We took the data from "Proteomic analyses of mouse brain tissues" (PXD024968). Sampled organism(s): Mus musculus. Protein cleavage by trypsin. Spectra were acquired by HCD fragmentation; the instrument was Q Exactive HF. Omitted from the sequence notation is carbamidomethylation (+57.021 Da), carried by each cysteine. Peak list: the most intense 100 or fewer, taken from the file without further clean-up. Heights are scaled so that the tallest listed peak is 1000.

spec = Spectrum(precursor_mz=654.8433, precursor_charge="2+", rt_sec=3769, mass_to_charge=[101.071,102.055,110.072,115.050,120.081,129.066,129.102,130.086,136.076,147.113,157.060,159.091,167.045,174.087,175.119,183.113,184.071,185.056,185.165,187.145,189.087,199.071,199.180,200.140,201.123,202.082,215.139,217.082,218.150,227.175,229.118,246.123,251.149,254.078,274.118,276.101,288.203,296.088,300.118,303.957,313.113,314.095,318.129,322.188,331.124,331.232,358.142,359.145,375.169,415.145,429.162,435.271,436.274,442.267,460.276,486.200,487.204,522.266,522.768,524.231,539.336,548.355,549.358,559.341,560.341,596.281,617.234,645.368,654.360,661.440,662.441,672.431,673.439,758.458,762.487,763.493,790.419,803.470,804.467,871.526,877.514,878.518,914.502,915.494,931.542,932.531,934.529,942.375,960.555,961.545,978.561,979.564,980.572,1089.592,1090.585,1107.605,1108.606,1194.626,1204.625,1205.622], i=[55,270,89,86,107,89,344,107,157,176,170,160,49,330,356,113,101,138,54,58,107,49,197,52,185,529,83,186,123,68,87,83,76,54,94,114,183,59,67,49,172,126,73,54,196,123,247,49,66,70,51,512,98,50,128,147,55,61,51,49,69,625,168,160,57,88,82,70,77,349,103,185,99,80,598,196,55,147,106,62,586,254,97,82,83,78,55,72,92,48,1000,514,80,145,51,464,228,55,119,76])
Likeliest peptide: NSETDTIIFIR (prob. 99%)
Formula: C57H93N15O20; Precursor error: -0.1 ppm; Bond coverage: 10 of 10; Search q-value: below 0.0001; Order not shown by the fragments: none
Fragment annotation: 102.055 [imm E]; 120.081 [imm F]; 174.087 [a2]; 175.119 [y1]; 184.071 [b2-H2O]; 185.056 [b2-NH3]; 187.145 [internal TI-CO]; 189.087 [internal SE-CO]; 199.071 [internal SE-H2O]; 199.180 [internal II-CO]; 202.082 [b2]; 215.139 [internal TI]; 217.082 [internal SE]; 227.175 [internal II]; 288.203 [y2]; 300.118 [internal SET-H2O]; 313.113 [b3-H2O]; 314.095 [b3-NH3]; 318.129 [internal SET]; 331.124 [b3]; 415.145 [b4-NH3]; 435.271 [y3]; 436.274 [y3 isotope]; 548.355 [y4]; 549.358 [y4 isotope]; 661.440 [y5]; 662.441 [y5 isotope]; 762.487 [y6]; 763.493 [y6 isotope]; 877.514 [y7]; 878.518 [y7 isotope]; 960.555 [y8-H2O]; 978.561 [y8]; 979.564 [y8 isotope]; 980.572 [y8 2nd isotope]; 1089.592 [y9-H2O]; 1107.605 [y9]; 1108.606 [y9 isotope]; 1194.626 [y10]